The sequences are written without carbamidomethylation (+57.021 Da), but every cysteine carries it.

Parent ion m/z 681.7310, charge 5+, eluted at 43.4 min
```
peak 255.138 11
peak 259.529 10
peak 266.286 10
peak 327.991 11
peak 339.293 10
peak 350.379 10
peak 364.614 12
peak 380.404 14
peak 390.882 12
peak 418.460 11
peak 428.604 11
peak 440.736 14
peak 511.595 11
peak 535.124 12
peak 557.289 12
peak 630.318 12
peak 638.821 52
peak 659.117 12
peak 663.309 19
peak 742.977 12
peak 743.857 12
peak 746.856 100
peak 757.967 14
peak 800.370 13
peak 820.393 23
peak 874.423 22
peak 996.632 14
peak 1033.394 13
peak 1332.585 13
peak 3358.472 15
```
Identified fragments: 746.856: y13²⁺; 638.821: y11²⁺; 820.393: y14²⁺; 874.423: b16-H2O²⁺; 663.309: b6; 800.370: y7; 557.289: y10²⁺
Matches:
1) FSKN(+0.98)GQPIYHFVGTSTFSEYTVLHEGCVAK (55%)

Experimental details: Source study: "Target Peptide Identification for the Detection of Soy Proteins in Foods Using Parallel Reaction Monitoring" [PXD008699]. Sample origin: Glycine max. The sample: material: seed (soy ingredient); extract: Tris-HCl urea DTT PVPP buffer, tryptic digest. Proteins were cut into peptides with trypsin. Instrument used: Q Exactive. Fragmentation used: HCD.